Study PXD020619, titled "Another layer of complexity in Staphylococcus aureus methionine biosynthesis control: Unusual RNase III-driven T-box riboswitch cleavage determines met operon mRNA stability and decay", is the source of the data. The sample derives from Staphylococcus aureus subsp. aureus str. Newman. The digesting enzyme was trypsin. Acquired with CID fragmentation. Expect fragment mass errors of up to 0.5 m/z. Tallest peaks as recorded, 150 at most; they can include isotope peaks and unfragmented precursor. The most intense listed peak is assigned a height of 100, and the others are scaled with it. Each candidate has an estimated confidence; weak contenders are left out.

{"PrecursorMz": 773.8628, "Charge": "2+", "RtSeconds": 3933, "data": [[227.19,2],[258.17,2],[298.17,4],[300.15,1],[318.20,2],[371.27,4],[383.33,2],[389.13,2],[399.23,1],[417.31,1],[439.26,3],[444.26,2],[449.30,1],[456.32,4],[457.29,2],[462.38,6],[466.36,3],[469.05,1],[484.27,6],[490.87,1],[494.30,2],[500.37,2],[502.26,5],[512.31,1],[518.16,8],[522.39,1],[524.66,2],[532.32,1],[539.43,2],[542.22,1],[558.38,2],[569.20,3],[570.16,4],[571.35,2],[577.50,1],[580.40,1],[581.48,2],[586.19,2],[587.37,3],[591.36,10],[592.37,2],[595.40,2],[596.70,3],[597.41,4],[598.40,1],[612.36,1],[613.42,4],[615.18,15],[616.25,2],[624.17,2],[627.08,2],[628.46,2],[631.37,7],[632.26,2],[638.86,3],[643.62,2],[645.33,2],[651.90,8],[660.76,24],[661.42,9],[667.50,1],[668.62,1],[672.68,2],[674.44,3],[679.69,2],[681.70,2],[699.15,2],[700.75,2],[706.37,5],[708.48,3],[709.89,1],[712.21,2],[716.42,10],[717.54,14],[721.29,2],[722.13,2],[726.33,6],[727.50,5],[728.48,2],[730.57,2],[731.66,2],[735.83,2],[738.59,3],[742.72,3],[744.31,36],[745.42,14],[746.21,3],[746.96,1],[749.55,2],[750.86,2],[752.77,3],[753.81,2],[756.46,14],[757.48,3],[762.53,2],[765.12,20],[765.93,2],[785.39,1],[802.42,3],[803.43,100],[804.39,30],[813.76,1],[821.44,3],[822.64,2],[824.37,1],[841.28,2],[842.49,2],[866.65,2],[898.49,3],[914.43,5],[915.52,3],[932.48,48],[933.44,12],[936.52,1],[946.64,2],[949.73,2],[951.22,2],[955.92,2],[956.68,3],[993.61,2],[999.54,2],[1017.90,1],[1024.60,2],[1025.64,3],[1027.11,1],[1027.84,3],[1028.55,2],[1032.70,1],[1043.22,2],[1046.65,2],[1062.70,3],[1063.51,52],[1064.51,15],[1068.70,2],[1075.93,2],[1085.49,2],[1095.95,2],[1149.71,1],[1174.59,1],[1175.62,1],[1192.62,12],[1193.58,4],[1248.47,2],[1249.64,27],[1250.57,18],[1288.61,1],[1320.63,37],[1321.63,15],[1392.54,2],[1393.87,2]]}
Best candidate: ILAGEMEPDEGSYK(+8.01) [0.99]
Molecular formula: C60[13C]6H103N13[15N]2O25S
Precursor error: -0.1 ppm
Bond coverage: 10 of 13
Protein match: ABC transporter ATP-binding protein (NWMN_1303, A0A0H3KCP0)
Species: Staphylococcus aureus
Neutral mass: 1545.711 Da
Order taken from the database: G11-K14
Peak assignments: 227.19 = b2; 456.32 = a5; 462.38 = y4; 466.36 = b5-H2O; 484.27 = b5; 587.37 = a6; 591.36 = y5; 592.37 = y5 M+1; 597.41 = b6-H2O; 598.40 = b6-H2O M+1; 615.18 = b6; 616.25 = b6 M+1; 660.76 = y12++; 706.37 = y6; 716.42 = a7; 717.54 = y13++; 726.33 = b7-H2O; 744.31 = b7; 745.42 = b7 M+1; 765.12 = prec-H2O++; 803.43 = y7; 804.39 = y7 M+1; 914.43 = y8-H2O; 932.48 = y8; 933.44 = y8 M+1; 1063.51 = y9; 1064.51 = y9 M+1; 1192.62 = y10; 1193.58 = y10 M+1; 1249.64 = y11; 1250.57 = y11 M+1; 1320.63 = y12; 1321.63 = y12 M+1